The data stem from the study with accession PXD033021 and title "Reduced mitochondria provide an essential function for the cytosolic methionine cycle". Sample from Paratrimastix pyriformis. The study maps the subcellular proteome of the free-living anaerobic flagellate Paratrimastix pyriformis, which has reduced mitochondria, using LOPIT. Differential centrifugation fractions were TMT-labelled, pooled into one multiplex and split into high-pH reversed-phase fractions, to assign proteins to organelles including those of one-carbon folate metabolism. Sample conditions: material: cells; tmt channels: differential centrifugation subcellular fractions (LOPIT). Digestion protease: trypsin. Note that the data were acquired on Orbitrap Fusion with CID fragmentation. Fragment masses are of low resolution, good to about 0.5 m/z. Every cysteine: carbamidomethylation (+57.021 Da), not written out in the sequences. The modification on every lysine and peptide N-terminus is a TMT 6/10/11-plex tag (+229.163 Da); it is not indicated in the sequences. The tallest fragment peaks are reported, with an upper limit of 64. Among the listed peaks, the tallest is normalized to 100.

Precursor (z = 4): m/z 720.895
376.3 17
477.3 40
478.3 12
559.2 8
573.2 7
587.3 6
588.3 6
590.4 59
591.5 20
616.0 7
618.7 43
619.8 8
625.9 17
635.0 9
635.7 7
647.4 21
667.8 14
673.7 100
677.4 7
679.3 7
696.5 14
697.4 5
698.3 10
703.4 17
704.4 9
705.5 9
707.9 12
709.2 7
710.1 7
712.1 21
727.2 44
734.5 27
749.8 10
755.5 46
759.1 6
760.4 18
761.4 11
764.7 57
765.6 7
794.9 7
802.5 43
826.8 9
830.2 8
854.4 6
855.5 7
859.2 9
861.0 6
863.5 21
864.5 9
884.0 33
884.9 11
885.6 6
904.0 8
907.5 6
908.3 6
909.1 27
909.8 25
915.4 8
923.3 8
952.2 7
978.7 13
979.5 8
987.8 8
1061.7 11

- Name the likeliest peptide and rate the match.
  AFQALFEQEKDHDCILTK
Posterior probability: 0.99

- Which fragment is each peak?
  376.3 y(1) +K, 477.3 y(2) +T, 590.4 y(3) +L, 703.4 y(4) +I, 863.5 y(5) +C, 859.2 y(10)++, 707.9 y(13)+++ +FEQ, 760.4 b(5), 907.5 b(6) +F, 673.7 b(13)+++, 764.7 b(15)+++ +CI, 647.4 b(9)++ or b(4), 978.7 y(6) or y(12)-H2O++, 478.3 y(2) isotope, 591.5 y(3) isotope, 704.4 y(4) isotope, 761.4 b(5) isotope, 864.5 y(5) isotope

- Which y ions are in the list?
  y1, y2, y3, y4, y5, y10 and y13.